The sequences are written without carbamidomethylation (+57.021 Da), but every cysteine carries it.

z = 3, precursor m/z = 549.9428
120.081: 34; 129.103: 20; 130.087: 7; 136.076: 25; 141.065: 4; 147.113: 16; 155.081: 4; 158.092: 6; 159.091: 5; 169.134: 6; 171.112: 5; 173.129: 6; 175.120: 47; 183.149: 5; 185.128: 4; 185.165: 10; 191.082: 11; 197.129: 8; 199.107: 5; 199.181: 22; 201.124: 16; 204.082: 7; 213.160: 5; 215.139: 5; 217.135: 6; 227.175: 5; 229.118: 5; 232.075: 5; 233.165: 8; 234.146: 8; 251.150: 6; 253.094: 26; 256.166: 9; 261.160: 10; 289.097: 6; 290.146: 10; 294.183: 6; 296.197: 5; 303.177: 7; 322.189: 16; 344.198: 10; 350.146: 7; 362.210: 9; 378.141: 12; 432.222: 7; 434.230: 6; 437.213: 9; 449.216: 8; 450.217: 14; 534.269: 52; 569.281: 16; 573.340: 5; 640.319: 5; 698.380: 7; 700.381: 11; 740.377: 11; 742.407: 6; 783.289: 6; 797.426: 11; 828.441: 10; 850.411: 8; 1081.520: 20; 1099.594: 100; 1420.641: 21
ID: VLSEHGSGTFVPFDR - 90%
Theoretical neutral mass: 1646.8053 Da
Intensity explained: 27%
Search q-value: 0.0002
Taxon: Streptomyces rimosus
Order taken from the database: V1-L2, E4-V11
Annotation:
175.120 y1
290.146 y2
437.213 y3
534.269 y4
450.217 y12 3+
213.160 b2
158.092 y1-NH3
432.222 y7-H2O 2+
850.411 b9-H2O
185.165 a2
344.198 int FVP
120.081 imm(F)

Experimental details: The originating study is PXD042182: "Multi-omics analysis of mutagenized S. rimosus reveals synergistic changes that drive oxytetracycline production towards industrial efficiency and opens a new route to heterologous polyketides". The origin of the sample is Streptomyces rimosus subsp. rimosus. Conditions of this sample: material: cells. The digesting enzyme was trypsin. The instrument was Q Exactive HF. The software merged each recognised isotope cluster into one peak at charge 1.